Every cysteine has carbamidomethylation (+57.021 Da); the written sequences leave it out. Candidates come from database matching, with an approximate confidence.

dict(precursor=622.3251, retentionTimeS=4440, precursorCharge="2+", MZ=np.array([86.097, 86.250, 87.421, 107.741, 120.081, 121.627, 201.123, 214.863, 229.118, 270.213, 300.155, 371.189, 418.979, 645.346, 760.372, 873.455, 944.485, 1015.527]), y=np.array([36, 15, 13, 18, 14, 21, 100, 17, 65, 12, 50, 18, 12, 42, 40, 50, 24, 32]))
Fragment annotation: 86.097 imm(L/I), 201.123 a2, 229.118 b2, 300.155 b3, 371.189 b4, 645.346 y5, 760.372 y6, 873.455 y7, 944.485 y8, 1015.527 y9
Sequence: DIAALDGNIWR
Posterior probability: 0.99
Modifications: none | Monoisotopic mass: 1242.6357 Da | Mass error: -0.0 ppm | Explained intensity: 79% | Bonds covered: 5 of 10 | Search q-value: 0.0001 | Protein: PNPLA domain-containing protein (ASPBRDRAFT_675270, A0A1L9UKX2) | Location: 255-265 | Precursor neutral mass: 1242.636 Da | Order not fixed by the main ion series: D1-I2, G7-R11

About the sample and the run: The sample material stems from Aspergillus brasiliensis CBS 101740. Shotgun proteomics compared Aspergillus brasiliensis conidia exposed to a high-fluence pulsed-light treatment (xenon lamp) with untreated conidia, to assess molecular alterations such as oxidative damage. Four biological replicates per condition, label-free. The sample: strain: CBS 101740; material: conidia; treatment: pulsed light; dose: 1.24 J/cm2. Enzymatic digestion was performed using trypsin. Spectrometer: Q Exactive HF.